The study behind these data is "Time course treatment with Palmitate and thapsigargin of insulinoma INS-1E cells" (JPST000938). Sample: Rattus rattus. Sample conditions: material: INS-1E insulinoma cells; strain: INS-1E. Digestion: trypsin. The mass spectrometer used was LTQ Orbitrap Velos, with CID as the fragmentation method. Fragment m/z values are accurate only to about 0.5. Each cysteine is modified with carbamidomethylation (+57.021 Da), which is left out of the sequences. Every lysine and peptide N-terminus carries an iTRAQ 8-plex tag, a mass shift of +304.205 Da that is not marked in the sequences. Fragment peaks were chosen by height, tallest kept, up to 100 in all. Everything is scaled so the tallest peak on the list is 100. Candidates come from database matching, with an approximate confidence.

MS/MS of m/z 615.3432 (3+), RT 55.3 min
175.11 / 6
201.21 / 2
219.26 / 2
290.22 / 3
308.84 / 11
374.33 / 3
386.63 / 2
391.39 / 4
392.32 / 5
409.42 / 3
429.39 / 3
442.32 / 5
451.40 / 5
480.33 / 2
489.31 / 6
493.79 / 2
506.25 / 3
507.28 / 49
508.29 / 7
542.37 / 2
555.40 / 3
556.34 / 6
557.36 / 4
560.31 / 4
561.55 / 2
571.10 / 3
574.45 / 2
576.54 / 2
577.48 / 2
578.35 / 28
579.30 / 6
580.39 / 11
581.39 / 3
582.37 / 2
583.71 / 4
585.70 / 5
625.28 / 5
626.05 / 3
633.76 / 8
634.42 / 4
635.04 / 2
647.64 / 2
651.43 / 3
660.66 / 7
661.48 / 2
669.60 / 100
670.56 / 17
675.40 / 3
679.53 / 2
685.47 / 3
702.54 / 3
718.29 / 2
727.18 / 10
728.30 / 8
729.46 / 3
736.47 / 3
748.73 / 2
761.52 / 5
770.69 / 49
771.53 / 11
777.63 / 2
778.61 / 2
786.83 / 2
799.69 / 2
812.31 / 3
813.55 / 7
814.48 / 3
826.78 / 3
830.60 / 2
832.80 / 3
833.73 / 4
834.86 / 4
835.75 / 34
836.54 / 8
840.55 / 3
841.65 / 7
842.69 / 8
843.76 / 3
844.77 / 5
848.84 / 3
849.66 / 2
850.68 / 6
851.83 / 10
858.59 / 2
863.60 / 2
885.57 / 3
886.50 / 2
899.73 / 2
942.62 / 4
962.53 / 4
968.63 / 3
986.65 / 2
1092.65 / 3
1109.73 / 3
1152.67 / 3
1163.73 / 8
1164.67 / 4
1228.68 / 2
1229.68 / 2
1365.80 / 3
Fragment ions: 669.60 -> y12²⁺, 507.28 -> b2, 835.75 -> b13²⁺, 578.35 -> b3, 308.84 -> y5²⁺, 727.18 -> y13²⁺, 633.76 -> y11²⁺, 508.29 -> b2 13C, 579.30 -> b3 13C, 489.31 -> b2-H2O, 175.11 -> y1, 392.32 -> b1, 560.31 -> b3-H2O, 885.57 -> b6, 290.22 -> y2, 675.40 -> b4, 480.33 -> y8²⁺, 986.65 -> b7, 886.50 -> b6 13C, 1228.68 -> b9, 1229.68 -> b9 13C
Candidate peptides: {"SDAPPLTLEGIRDR": "99%"}
Mods: only the fixed ones
Formula: C72[13C]7H134N23[15N]O26
Calculated mass: 1843.0106 Da
Precursor mass error: -1.5 ppm
Explained intensity: 46%
Bonds covered: 9 of 13
Measured neutral mass: 1843.008 Da
Order not shown by the fragments: P5-L6, L8-E9, G10-R12